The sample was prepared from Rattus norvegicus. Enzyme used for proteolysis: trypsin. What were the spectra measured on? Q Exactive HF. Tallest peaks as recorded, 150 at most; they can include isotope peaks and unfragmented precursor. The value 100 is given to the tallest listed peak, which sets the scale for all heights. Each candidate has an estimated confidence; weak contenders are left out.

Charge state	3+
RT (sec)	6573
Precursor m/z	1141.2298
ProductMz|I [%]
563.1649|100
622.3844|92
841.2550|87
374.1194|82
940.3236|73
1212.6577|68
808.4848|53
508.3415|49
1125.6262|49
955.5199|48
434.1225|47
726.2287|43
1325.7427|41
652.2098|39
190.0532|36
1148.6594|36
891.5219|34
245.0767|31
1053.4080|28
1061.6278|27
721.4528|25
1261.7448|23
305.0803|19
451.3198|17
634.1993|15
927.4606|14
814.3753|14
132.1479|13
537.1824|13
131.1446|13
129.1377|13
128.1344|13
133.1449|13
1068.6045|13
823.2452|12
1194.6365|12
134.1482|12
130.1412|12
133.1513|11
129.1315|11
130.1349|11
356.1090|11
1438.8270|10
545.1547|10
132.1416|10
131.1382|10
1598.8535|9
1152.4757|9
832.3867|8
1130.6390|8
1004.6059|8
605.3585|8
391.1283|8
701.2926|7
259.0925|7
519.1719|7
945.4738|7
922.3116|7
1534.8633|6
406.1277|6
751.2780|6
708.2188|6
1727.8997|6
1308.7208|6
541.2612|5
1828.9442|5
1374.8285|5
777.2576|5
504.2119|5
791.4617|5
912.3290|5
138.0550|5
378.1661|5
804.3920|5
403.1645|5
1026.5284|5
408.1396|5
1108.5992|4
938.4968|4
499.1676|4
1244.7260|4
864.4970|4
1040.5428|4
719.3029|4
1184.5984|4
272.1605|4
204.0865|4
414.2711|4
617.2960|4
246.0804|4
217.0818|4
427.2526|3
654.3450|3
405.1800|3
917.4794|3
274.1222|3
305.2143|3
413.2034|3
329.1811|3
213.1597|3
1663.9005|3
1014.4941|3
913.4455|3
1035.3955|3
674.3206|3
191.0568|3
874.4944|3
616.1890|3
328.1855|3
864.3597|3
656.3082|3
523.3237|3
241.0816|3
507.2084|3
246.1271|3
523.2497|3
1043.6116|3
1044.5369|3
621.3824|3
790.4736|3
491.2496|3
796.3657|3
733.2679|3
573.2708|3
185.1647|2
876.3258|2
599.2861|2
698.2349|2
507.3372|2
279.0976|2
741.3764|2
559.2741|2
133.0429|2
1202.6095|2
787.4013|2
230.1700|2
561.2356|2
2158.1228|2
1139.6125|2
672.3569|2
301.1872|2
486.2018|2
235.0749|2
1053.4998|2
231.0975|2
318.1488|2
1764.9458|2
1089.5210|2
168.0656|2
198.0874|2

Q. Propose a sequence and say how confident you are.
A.
- [+42.0106]-M[+15.9949]DEEYDVIVLGTGLTEC[+57.0215]ILSGIM[+15.9949]SVNGK[+304.2071] [0.99]

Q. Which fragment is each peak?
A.
ion	m/z
reporter ion	128.13
reporter ion	129.13
reporter ion	129.14
reporter ion	130.13
reporter ion	130.14
reporter ion	131.14
reporter ion	131.14
reporter ion	132.14
reporter ion	132.15
imm C(cam)	133.04
reporter ion	133.14
reporter ion	133.15
reporter ion	134.15
internal VI-CO	185.16
b1	190.05
b1 13C	191.06
internal VI	213.16
internal DE-CO	217.08
internal TE	231.10
internal M[+15.9949]S	235.07
b2-CH4SO	241.08
internal DE	245.08
internal DE 13C	246.08
internal C[+57.0215]I-CO	246.13
internal EE	259.09
internal LGT	272.16
internal C[+57.0215]I	274.12
internal YD	279.10
b2	305.08
tag ion	305.21
internal GIM[+15.9949]	318.15
internal DVI	328.19
internal LGTG	329.18
internal DEE-H2O	356.11
internal DEE	374.12
internal YDV	378.17
internal TEC[+57.0215]	391.13
internal EC[+57.0215]I	403.16
internal SGIM[+15.9949]	405.18
a3	406.13
internal EYD	408.14
internal DVIV	427.25
b3	434.12
y1	451.32
internal YDVI	491.25
b4-CH4SO	499.17
internal LTEC[+57.0215]	504.21
internal EYDV	507.21
y2	508.34
internal DEEY	537.18
b4-H2O	545.15
b4	563.16
y3-NH3	605.36
y3	622.38
a5	698.23
b5-H2O	708.22
y4	721.45
b5	726.23
b6-CH4SO	777.26
y5-H2O	790.47
y5-NH3	791.46
y5	808.48
b6-H2O	823.25
b6	841.26
b7-CH4SO	876.33
y6-CH4SO	891.52
a7	912.33
b7-H2O	922.31
y6-NH3	938.50
b7	940.32
y6	955.52
y7-CH4SO	1004.61
b8-H2O	1035.40
b8	1053.41
y8-CH4SO	1061.63
y7	1068.60
y8-NH3	1108.60
y8	1125.63
y9-CH4SO	1148.66
b9	1152.48
y9-H2O	1194.64
y9	1212.66
y10-CH4SO	1261.74
y10-NH3	1308.72
y10	1325.74
y11-CH4SO	1374.83
y11	1438.83
y12-CH4SO	1534.86
y12	1598.85
y13-CH4SO	1663.90
y13	1727.90
y14-CH4SO	1764.95
y14	1828.94

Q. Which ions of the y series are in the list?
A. y1, y2, y3, y4, y5, y6, y7, y8, y9, y10, y11, y12, y13 and y14.

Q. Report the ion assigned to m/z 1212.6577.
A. The m/z 1212.6577 peak is y9, meaning the last 9 residues (SGIMSVNGK), charge 1+.